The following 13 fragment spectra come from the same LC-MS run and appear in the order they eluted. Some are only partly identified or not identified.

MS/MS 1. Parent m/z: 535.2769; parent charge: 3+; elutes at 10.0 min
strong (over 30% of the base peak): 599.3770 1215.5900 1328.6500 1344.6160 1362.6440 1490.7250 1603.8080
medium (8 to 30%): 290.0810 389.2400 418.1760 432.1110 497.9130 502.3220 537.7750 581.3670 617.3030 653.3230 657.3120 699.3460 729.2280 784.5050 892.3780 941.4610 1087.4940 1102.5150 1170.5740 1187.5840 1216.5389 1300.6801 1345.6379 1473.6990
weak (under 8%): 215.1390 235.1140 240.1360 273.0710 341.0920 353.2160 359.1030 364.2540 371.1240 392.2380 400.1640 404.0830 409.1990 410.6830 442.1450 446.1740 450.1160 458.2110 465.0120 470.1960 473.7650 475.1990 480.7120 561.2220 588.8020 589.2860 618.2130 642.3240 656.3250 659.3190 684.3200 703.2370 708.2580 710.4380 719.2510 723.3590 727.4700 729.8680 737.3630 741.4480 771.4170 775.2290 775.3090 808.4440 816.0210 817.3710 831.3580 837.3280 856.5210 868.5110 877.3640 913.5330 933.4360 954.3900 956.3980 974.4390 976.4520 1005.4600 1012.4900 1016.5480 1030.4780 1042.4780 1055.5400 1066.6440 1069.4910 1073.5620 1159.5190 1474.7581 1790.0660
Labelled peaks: 389.2400 is y3 +LEK, 502.3220 is y4 +L, 599.3770 is y5 +P, 727.4700 is y6 +K, 913.5330 is y7 +E[+57.0215], 1073.5620 is y8 +C[+57.0215], 617.3030 is y9^2+ +C[+57.0215], 1362.6440 is y10 +E, 1490.7250 is y11 +K, 877.3640 is b6, 1005.4600 is b7 +K, 1102.5150 is b8 +P, 1215.5900 is b9 +L, 1328.6500 is b10 +L, 581.3670 is y5-H2O, 710.4380 is y6-NH3, 1055.5400 is y8-H2O, 1344.6160 is y10-H2O, 1345.6379 is y10-NH3, 1473.6990 is y11-NH3, 737.3630 is y11-NH3^2+, 353.2160 is b3-H2O, 656.3250 is b10-NH3^2+, 1300.6801 is a10, 290.0810 is internal-EC[+57.0215], 400.1640 is internal-KEC[+57.0215]-H2O, 418.1760 is internal-KEC[+57.0215], 475.1990 is internal-C[+57.0215]E[+57.0215]K
Best hit: LKEC[+57.0215]C[+57.0215]E[+57.0215]KPLLEK
Estimated confidence: likely

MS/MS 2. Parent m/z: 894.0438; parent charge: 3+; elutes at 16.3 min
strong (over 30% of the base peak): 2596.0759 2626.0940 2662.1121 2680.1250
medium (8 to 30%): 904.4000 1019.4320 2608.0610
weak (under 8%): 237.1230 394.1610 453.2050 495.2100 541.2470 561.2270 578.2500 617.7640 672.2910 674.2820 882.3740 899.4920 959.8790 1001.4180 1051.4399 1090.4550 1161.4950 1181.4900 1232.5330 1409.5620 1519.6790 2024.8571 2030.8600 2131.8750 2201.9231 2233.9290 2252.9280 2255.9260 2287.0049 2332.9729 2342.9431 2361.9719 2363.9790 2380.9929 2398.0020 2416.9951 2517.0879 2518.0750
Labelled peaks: 541.2470 is y4, 904.4000 is y7 +PHE, 1019.4320 is y8 +D, 1090.4550 is y9 +A, 1161.4950 is y10 +A, 1232.5330 is y11 +A, 2287.0049 is y18, 394.1610 is b3 +TYE, 495.2100 is b4 +T, 1001.4180 is y8-H2O, 2398.0020 is y19-H2O, 578.2500 is b5-H2O, 237.1230 is a2, 2680.1250 is precursor
Best hit: TYETTLEK[+162.0528]C[+57.0215]C[+57.0215]AAADPHEC[+57.0215]YAK
Estimated confidence: toss-up

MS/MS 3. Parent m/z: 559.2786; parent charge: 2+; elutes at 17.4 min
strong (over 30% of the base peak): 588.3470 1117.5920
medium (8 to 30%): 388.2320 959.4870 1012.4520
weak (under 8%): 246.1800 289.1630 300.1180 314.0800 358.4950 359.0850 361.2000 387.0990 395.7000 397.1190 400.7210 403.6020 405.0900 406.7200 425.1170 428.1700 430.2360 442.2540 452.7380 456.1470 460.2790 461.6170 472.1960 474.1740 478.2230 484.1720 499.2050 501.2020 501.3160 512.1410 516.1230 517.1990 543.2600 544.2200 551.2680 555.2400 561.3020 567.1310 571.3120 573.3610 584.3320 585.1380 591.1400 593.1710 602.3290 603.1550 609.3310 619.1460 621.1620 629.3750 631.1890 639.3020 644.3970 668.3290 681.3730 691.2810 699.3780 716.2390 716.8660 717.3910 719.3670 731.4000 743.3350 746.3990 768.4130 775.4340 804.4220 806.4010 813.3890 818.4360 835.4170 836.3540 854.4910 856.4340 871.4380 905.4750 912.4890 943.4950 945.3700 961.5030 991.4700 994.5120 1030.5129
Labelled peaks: 246.1800 is y2 +VK, 460.2790 is y4 +VD, 573.3610 is y5 +I, 644.3970 is y6 +A, 775.4340 is y7 +M, 959.4870 is y9 +SN[-17.0265], 1030.5129 is y10 +A, 474.1740 is b5, 456.1470 is b5-H2O
Best hit: SASN[-17.0265]MAIVDVK
Estimated confidence: toss-up

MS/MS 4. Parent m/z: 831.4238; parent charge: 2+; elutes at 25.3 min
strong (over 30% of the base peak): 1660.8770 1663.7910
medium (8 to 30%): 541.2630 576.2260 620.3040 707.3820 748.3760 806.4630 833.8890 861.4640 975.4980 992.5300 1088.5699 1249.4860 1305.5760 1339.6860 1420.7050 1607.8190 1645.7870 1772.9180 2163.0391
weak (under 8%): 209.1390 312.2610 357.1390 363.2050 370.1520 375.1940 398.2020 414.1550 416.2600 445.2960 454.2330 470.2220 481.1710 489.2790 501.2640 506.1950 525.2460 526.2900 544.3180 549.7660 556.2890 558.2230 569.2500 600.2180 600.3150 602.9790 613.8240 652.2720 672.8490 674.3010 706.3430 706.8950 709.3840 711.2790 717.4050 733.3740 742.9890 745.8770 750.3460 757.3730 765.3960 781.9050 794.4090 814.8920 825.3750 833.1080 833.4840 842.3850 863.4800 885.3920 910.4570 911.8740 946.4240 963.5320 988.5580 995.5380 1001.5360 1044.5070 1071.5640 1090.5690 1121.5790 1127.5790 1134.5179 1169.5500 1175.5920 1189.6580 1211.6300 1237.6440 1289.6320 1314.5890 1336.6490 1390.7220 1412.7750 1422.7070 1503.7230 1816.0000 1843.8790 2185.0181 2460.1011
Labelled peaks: 416.2600 is y4, 544.3180 is y5 +Q, 707.3820 is y6 +Y, 806.4630 is y7 +V, 992.5300 is y8 +W, 1121.5790 is y9 +E, 1420.7050 is y12 +NNA, 541.2630 is b5, 975.4980 is y8-NH3, 1175.5920 is y10-NH3, 1289.6320 is y11-NH3
Best hit: LQNNAEWVYQGAIR
Estimated confidence: very likely
Chemical formula: C74H112N22O22
Bonds covered: 7 of 13
Protein: Apolipoprotein B-100 (APOB, P04114)

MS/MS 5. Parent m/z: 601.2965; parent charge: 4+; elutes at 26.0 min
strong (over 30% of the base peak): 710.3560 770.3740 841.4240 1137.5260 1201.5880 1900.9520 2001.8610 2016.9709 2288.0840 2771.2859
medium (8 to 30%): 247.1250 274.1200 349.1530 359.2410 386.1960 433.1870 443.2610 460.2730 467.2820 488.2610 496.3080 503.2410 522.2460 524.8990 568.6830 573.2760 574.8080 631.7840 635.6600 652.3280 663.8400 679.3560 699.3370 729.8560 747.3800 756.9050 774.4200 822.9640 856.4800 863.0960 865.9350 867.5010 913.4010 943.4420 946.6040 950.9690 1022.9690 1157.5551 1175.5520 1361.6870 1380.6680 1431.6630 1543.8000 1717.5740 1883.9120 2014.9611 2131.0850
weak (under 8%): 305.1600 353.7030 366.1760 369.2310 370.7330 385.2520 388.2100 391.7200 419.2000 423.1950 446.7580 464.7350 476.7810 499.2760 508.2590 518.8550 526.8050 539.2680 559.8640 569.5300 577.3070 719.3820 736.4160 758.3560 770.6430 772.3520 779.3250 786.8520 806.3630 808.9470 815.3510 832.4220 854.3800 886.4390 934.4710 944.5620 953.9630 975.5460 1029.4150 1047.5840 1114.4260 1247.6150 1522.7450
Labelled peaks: 359.2410 is y3 +LAR, 496.3080 is y4 +H, 770.3740 is y6 +NC[+57.0215], 841.4240 is y7 +A, 631.7840 is y10^2+ +EEY, 729.8560 is y12^2+ +PV, 1900.9520 is y16, 950.9690 is y16^2+, 710.3560 is y18^3+ +LD, 274.1200 is b2 +LC[+57.0215], 1883.9120 is y16-NH3, 1380.6680 is b12-H2O, 1201.5880 is precursor^2+, 349.1530 is internal-YAN
Best hit: LC[+57.0215]LDGTRKPVEEYANC[+57.0215]HLAR
Estimated confidence: very likely
Chemical formula: C101H164N32O32S2
Bonds covered: 8 of 19
Protein: Serotransferrin (TF, P02787)

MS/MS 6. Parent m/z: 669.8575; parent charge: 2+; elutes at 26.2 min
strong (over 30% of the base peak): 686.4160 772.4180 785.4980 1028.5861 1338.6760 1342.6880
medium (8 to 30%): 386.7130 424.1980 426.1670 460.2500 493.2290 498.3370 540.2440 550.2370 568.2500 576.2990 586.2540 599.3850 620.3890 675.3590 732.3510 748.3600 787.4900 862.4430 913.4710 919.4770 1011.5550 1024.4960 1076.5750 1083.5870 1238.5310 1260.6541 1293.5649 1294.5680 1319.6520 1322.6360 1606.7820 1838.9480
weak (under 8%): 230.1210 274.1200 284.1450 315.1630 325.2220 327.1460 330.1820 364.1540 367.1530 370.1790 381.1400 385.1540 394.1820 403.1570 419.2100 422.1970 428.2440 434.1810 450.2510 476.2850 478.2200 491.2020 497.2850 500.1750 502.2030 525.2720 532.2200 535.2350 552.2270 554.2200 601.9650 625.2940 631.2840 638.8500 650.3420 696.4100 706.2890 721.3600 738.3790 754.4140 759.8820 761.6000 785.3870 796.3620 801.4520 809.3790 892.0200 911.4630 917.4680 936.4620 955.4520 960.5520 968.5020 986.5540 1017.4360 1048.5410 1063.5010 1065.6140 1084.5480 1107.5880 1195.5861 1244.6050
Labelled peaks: 498.3370 is y4, 599.3850 is y5 +T, 686.4160 is y6 +S, 785.4980 is y7 +V, 1028.5861 is y9 +N[+0.9840]Q, 426.1670 is b3 +FYN[+0.9840], 554.2200 is b4 +Q, 1011.5550 is y9-NH3
Best hit: FYN[+0.9840]QVSTPLLR
Estimated confidence: very likely
Runners-up: FYNQ[+0.9840]VSTPLLR (long shot)
Same sequence; the site is what is uncertain.
Chemical formula: C62H95N15O18
Bonds covered: 6 of 10
Protein: Inter-alpha-trypsin inhibitor heavy chain H2 (ITIH2, P19823)

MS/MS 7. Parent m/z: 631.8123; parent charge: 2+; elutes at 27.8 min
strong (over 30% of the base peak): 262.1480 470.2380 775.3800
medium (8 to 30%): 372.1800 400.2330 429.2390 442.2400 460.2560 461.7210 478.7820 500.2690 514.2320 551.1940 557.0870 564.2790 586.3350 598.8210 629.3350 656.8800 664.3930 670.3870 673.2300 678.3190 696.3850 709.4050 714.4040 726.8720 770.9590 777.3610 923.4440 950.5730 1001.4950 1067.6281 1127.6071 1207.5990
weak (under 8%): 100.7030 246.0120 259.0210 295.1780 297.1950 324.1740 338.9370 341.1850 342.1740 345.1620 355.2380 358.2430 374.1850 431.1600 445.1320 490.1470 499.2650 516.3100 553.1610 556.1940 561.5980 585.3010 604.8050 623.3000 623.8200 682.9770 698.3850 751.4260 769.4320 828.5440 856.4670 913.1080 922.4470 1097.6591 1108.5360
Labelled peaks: -
Best hit: unassigned

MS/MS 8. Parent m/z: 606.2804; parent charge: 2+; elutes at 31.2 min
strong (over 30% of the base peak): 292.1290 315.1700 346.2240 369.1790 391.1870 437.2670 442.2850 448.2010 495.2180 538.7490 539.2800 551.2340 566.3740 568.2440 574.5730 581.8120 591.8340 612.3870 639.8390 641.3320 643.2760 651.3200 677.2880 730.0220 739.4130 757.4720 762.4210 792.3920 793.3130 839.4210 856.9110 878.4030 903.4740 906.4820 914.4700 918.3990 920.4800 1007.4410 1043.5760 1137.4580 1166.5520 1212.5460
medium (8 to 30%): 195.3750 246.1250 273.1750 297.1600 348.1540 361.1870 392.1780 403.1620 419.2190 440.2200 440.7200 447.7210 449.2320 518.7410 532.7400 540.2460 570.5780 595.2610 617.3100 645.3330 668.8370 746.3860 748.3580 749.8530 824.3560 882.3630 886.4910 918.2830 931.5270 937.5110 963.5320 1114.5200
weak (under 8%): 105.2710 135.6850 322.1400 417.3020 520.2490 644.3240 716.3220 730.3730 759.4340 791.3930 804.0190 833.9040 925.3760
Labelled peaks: 391.1870 is y4, 448.2010 is y5 +G, 644.3240 is y7 +PV, 791.3930 is y8 +F, 292.1290 is b3 +GSF, 568.2440 is b5 +EF, 1007.4410 is b10, 403.1620 is b4-H2O, 918.3990 is b9-H2O, 540.2460 is a5
Best hit: GSFEFPVGDAVS
Estimated confidence: likely

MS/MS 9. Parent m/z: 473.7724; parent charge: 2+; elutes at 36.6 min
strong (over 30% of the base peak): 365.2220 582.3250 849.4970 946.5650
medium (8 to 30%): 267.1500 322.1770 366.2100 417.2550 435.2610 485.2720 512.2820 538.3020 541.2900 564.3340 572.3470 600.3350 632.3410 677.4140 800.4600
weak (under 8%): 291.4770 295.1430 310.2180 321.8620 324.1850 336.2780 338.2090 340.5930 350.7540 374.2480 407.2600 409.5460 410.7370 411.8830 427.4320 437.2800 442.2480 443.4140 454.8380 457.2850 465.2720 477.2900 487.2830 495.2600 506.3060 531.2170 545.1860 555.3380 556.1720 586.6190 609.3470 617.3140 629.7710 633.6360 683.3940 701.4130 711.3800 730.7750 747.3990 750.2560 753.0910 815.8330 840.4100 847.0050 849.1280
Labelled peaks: -
Best hit: unknown

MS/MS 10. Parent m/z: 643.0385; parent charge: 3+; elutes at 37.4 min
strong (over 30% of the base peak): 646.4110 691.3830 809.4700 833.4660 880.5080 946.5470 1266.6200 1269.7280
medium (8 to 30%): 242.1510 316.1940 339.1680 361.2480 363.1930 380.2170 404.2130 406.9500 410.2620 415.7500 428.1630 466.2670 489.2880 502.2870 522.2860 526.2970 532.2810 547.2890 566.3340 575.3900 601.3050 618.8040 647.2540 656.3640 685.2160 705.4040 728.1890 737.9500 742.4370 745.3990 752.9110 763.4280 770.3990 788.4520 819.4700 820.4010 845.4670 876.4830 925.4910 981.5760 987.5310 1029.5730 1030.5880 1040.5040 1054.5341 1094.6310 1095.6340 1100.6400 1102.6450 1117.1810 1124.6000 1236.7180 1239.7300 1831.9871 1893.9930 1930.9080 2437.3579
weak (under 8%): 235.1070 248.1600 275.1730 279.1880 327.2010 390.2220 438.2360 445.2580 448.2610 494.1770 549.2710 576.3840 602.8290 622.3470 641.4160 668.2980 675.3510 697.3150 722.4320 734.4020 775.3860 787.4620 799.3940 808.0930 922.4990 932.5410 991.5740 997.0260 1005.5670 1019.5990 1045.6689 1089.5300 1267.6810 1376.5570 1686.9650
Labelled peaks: 248.1600 is y2 +TK, 361.2480 is y3 +L, 646.4110 is y6 +ALT, 809.4700 is y7 +Y, 880.5080 is y8 +A, 981.5760 is y9 +T, 1094.6310 is y10 +I, 1236.7180 is y12 +AA, 242.1510 is b3 +AGL, 691.3830 is b8, 833.4660 is b10 +AA, 946.5470 is b11 +I, 445.2580 is y4-NH3, 279.1880 is y5-H2O^2+, 1029.5730 is b12-H2O, 1100.6400 is b13-H2O, 327.2010 is internal-AAAI, 1095.6340 is y10 iso1
Best hit: AGLLGAHAAAITAYALTLTK
Estimated confidence: very likely
Chemical formula: C88H147N23O25
Bonds covered: 9 of 19

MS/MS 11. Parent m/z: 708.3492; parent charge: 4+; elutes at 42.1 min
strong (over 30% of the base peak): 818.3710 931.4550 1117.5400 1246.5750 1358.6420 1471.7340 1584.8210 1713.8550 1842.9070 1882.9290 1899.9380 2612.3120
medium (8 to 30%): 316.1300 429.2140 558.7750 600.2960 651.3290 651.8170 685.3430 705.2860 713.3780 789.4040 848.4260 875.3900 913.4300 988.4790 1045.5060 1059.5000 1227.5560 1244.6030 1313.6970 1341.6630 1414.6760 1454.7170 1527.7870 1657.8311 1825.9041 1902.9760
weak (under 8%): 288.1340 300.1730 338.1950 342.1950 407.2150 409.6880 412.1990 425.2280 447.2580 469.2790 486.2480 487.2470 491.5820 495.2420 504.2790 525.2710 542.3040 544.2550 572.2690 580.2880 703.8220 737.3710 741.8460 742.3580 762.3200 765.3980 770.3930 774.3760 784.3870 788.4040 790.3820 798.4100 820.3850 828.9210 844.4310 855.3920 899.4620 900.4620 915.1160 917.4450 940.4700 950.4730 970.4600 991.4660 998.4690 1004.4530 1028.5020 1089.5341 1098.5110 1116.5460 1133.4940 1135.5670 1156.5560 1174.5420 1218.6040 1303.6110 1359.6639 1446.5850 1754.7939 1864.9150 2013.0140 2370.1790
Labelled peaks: 447.2580 is y3 +K[+57.0215]DK, 504.2790 is y4 +G, 788.4040 is y6 +HF, 917.4450 is y7 +E, 1045.5060 is y8 +Q, 1116.5460 is y9 +A, 558.7750 is y9^2+, 1244.6030 is y10 +Q, 1358.6420 is y11 +N, 1471.7340 is y12 +L, 1584.8210 is y13 +L, 1713.8550 is y14 +E, 1899.9380 is y15 +W, 950.4730 is y15^2+, 2013.0140 is y16 +I, 2370.1790 is y19 +EDL, 2612.3120 is y22 +GGK, 915.1160 is y23^3+ +M, 705.2860 is b7, 818.3710 is b8 +L, 409.6880 is b8^2+, 931.4550 is b9 +I, 1117.5400 is b10 +W, 1246.5750 is b11 +E, 1359.6639 is b12 +L, 487.2470 is y4-NH3, 770.3930 is y6-H2O, 784.3870 is y13-NH3^2+, 848.4260 is y14-H2O^2+, 1882.9290 is y15-NH3, 1341.6630 is b12-H2O, 1454.7170 is b13-H2O, 1089.5341 is a10, 288.1340 is internal-WE-CO, 300.1730 is internal-IW, 316.1300 is internal-WE, 429.2140 is internal-IWE, 469.2790 is internal-LLNQ
Best hit: SMGGKEDLIWELLNQAQEHFGK[+57.0215]DK
Estimated confidence: toss-up
Runners-up: SMGGKEDLIWELLNQAQEHFGKD[+57.0215]K (long shot)
Same sequence; the site is what is uncertain.

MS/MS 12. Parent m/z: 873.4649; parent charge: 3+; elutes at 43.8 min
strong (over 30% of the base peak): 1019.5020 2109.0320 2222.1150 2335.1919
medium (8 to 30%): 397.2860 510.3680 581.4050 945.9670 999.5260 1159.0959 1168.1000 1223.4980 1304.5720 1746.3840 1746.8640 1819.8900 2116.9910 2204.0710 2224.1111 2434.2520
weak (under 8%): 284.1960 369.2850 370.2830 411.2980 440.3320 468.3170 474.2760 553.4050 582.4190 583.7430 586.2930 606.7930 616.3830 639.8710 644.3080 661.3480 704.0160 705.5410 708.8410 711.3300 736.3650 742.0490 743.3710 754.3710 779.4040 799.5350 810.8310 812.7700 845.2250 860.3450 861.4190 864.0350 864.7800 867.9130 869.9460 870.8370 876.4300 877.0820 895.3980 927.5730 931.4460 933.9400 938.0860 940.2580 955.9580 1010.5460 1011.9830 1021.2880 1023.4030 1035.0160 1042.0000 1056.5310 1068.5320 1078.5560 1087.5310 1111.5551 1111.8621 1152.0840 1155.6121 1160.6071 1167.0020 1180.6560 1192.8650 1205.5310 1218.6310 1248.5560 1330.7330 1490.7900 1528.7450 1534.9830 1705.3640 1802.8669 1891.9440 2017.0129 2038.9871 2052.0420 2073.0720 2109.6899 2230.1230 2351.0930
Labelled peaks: 2109.0320 is y17, 2222.1150 is y18 +L, 1111.5551 is y18^2+, 2335.1919 is y19 +I, 1168.1000 is y19^2+, 284.1960 is b2 +[+57.0215]-LI, 397.2860 is b3 +I, 510.3680 is b4 +L, 2204.0710 is y18-H2O, 1159.0959 is y19-H2O^2+, 876.4300 is b15-H2O^2+, 1078.5560 is b18-H2O^2+, 369.2850 is a3
Best hit: [+57.0215]-LIILEHYSQASEWAAKYIRNR
Estimated confidence: toss-up

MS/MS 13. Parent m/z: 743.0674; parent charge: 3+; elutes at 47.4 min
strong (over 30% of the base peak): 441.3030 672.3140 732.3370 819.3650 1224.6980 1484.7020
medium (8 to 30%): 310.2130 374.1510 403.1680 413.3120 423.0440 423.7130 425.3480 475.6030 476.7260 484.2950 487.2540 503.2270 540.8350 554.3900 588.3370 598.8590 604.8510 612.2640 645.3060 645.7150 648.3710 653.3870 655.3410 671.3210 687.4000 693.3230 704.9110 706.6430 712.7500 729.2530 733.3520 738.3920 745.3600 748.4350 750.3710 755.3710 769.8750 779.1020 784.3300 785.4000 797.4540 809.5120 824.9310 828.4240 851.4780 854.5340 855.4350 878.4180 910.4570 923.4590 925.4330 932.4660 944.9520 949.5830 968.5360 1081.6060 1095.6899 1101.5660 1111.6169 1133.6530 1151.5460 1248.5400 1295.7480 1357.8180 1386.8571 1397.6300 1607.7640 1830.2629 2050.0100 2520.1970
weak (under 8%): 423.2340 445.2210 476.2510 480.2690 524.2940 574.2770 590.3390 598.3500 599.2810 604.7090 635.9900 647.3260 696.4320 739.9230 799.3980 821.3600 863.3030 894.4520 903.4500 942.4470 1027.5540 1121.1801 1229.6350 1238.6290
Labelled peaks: 374.1510 is y3 +AHM[+15.9949], 645.3060 is y6 +ASL, 732.3370 is y7 +S, 819.3650 is y8 +S, 932.4660 is y9 +L, 441.3030 is b4, 554.3900 is b5 +I, 1224.6980 is b10, 1295.7480 is b11 +A, 423.2340 is y4-CH4SO, 755.3710 is y8-CH4SO, 310.2130 is b3-H2O, 949.5830 is b8-H2O, 413.3120 is a4
Best hit: ITLIINWLQEALSSASLAHM[+15.9949]
Estimated confidence: very likely
Chemical formula: C100H163N25O30S
Bonds covered: 8 of 19
Protein: Apolipoprotein B-100 (APOB, P04114)

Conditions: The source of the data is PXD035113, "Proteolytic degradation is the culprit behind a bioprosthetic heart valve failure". The origin of the sample is Homo sapiens. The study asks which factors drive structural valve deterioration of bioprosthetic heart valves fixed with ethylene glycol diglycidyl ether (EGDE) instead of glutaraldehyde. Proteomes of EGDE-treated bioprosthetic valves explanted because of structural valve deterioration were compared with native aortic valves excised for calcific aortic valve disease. Protease: trypsin. The mass spectrometer was maXis.